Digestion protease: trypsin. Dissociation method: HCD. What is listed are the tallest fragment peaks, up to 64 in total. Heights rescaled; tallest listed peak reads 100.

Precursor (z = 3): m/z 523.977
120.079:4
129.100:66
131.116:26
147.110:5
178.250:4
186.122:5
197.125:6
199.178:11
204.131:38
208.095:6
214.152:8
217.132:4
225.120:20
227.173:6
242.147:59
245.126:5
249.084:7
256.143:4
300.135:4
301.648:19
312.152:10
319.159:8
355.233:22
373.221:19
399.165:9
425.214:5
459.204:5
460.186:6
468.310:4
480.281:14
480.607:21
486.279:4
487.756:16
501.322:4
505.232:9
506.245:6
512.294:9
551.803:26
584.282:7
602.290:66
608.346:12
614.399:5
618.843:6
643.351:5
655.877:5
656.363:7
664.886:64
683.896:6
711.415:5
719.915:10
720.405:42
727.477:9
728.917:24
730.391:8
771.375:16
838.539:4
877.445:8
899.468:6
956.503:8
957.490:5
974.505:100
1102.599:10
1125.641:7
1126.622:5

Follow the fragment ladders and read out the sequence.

The precursor is at m/z 523.977, its charge is 3+, and its neutral mass is 1568.909 Da.

The y series is read from the C-terminus and starts from water plus a proton (19.018):
y1 147.110: +128.092 = K
y2 204.131: +57.021 = G
y3 319.159: +115.028 = D
y4 505.232: +186.073 = W
y5 602.290: +97.058 = P
y6 730.391: +128.101 = K
y7 877.445: +147.054 = F
y8 974.505: +97.060 = P
y9 1102.599: +128.094 = K
Between the last y ion and the whole peptide (MH+): 467.32 = a gap, not read here

We read the b series from the N-terminus, starting from a proton (1.007):
b2 242.147: +241.140 = a gap that fits L/I + Q (order open)
b3 355.233: +113.086 = L/I
b4 468.310: +113.077 = L/I

Combined: [241.140]LLKPFKPWDGK. These steps give only the mass of each gap. L is written for L/I.

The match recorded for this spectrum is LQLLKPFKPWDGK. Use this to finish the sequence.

241.140 Da is LQ, whose residues add up to 241.143.
Its calculated mass is 1568.908 Da, and the precursor gives 1568.909.

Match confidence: firm
Ion assignments: 147.110 y1, 204.131 y2, 319.159 y3, 505.232 y4, 602.290 y5, 301.648 y5++, 730.391 y6, 877.445 y7, 974.505 y8, 487.756 y8++, 1102.599 y9, 551.803 y9++, 608.346 y10++, 664.886 y11++, 728.917 y12++, 486.279 y12+++, 242.147 b2, 355.233 b3, 468.310 b4, 683.896 b11++, 129.100 y1-H2O, 186.122 y2-H2O, 584.282 y5-H2O, 956.503 y8-H2O, 957.490 y8-NH3, 655.877 y11-H2O++, 656.363 y11-NH3++, 719.915 y12-H2O++, 720.405 y12-NH3++, 225.120 b2-NH3, 214.152 a2, 199.178 LL-CO internal, 217.132 PF-CO internal, 227.173 LL internal, 245.126 PF internal, 373.221 KPF internal, 399.165 PWD internal, 771.375 PFKPWD internal, 120.079 Imm-F